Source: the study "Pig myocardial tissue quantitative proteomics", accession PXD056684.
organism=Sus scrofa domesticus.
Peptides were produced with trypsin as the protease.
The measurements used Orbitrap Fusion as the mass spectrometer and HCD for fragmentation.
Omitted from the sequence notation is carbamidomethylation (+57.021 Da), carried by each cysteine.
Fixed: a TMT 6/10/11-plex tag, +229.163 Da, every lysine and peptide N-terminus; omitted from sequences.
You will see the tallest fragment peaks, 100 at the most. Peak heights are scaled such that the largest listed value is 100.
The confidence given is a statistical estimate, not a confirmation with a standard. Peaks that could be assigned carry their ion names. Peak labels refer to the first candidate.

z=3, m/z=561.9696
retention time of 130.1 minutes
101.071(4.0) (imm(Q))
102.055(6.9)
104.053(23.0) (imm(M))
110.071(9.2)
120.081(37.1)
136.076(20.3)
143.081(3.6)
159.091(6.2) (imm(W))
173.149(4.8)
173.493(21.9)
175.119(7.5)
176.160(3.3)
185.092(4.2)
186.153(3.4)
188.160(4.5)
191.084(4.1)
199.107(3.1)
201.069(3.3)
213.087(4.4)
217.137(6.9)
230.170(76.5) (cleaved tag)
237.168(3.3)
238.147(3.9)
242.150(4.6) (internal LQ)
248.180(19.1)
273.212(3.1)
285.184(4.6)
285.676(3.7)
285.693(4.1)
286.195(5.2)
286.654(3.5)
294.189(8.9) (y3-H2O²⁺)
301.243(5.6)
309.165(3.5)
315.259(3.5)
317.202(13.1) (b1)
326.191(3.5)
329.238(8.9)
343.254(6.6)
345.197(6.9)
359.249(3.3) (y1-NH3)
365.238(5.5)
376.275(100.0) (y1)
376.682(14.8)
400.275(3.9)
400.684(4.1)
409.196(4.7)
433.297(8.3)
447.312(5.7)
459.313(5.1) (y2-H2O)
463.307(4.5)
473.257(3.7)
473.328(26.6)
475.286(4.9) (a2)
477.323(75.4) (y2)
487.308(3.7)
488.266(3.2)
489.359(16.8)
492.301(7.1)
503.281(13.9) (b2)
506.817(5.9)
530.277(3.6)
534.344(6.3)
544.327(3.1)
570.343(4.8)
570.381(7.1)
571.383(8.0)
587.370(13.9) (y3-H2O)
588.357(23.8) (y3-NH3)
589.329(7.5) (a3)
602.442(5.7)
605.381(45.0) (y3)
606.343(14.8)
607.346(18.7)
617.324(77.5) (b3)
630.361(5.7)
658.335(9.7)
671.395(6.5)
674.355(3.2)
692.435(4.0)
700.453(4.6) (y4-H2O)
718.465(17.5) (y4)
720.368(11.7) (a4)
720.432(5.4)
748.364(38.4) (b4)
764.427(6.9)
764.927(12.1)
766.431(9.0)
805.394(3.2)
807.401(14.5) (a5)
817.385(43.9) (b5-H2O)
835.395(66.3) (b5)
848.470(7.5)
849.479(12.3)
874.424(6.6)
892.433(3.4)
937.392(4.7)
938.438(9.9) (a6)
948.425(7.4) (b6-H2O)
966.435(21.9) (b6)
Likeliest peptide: SWNMSMLQTK
Chance of being right: 99%
Share of listed intensity explained: 58%; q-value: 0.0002; Order taken from the database: none